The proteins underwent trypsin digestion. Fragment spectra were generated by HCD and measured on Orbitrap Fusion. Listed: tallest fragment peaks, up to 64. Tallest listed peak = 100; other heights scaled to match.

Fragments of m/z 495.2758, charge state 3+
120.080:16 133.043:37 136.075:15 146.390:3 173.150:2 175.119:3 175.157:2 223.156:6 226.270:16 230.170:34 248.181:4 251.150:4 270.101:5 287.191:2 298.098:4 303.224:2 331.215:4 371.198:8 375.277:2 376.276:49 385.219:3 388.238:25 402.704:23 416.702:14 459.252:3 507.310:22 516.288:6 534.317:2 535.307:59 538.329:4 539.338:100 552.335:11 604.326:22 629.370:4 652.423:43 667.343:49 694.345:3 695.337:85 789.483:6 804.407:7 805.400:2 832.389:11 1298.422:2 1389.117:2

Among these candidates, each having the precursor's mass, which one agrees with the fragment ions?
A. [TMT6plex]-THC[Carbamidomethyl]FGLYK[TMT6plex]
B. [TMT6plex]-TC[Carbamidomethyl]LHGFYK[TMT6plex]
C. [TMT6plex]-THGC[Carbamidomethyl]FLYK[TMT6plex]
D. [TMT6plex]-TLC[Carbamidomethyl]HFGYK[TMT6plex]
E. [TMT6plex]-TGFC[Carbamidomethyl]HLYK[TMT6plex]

Pick E, [TMT6plex]-TGFC[Carbamidomethyl]HLYK[TMT6plex]. How many b and y ions match? 6 for A, 5 for B, 6 for C, 5 for D and 10 for E.

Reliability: 0.99
Fragment annotation: [(120.080, "imm F"), (133.043, "imm C(cam)"), (136.075, "imm Y"), (223.156, "int. HL-CO"), (230.170, "intact tag"), (251.150, "int. HL"), (270.101, "int. C[Carbamidomethyl]H-CO"), (298.098, "int. C[Carbamidomethyl]H"), (303.224, "a1"), (331.215, "b1"), (376.276, "y1"), (388.238, "b2"), (416.702, "b5^2"), (507.310, "a3"), (535.307, "b3"), (539.338, "y2"), (652.423, "y3"), (667.343, "a4"), (695.337, "b4"), (789.483, "y4"), (832.389, "b5")]